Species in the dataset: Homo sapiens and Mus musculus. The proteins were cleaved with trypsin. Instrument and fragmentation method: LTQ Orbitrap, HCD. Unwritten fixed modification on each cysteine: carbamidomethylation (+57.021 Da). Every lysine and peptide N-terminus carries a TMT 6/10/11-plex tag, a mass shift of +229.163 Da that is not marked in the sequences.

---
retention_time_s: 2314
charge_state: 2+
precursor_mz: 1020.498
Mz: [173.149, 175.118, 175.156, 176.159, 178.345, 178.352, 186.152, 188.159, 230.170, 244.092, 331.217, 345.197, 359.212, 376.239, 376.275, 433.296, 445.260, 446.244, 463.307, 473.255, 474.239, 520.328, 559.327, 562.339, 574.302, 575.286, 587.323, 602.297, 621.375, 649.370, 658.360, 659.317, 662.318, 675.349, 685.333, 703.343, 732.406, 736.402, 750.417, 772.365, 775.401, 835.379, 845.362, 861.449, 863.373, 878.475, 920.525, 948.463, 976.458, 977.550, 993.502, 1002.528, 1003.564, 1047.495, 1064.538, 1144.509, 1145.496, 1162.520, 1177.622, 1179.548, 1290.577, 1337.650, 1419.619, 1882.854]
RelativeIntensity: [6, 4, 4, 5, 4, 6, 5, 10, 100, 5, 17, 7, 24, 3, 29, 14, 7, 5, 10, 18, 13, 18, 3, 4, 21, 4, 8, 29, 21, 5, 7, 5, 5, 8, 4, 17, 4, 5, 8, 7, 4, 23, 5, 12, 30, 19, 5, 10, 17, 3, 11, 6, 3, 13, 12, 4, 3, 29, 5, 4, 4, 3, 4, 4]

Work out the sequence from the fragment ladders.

In neutral form, the 2+ precursor at m/z 1020.498 has a mass of 2038.981 Da.

y series | from C-terminus | start H2O + H+ (19.018):
y1 376.275: +357.257 = K(+229.16)
y2 463.307: +87.032 = S
y3 520.328: +57.021 = G
y4 621.375: +101.047 = T
y5 750.417: +129.042 = E
y6 878.475: +128.058 = Q
y7 993.502: +115.027 = D
y8 1064.538: +71.036 = A
y9 1177.622: +113.084 = L/I
y10 1337.650: +160.028 = C(+57.02)
Subtracting the last y ion from MH+: 702.34 = a stretch that the mass alone does not identify

The b series goes from the N-terminus, and its starting value is a proton (1.007):
b1 359.212: +358.205 = E with the terminal +229.16
b2 473.255: +114.043 = N
b3 602.297: +129.042 = E
b4 703.343: +101.046 = T
b5 863.373: +160.030 = C(+57.02)
b6 976.458: +113.085 = L/I
b7 1047.495: +71.037 = A
b8 1162.520: +115.025 = D
b9 1290.577: +128.057 = Q
b10 1419.619: +129.042 = E

ENETCLADQETGSK matches; calculated mass 2038.988 Da. Note that the steps do not separate L from I.

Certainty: almost certain, 99%
Peak labels: [(376.275, "y1 +K"), (463.307, "y2 +S"), (520.328, "y3 +G"), (621.375, "y4 +T"), (750.417, "y5 +E"), (878.475, "y6 +Q"), (993.502, "y7 +D"), (1064.538, "y8 +A"), (1177.622, "y9 +L"), (1337.650, "y10 +C"), (359.212, "b1 +E"), (473.255, "b2 +N"), (602.297, "b3 +E"), (703.343, "b4 +T"), (863.373, "b5 +C"), (976.458, "b6 +L"), (1047.495, "b7 +A"), (1162.520, "b8 +D"), (1290.577, "b9 +Q"), (1419.619, "b10 +E"), (732.406, "y5-H2O"), (861.449, "y6-NH3"), (685.333, "b4-H2O"), (845.362, "b5-H2O"), (1144.509, "b8-H2O"), (1145.496, "b8-NH3"), (331.217, "a1"), (445.260, "a2"), (574.302, "a3"), (675.349, "a4"), (835.379, "a5"), (948.463, "a6"), (244.092, "internal NE"), (230.170, "intact tag")]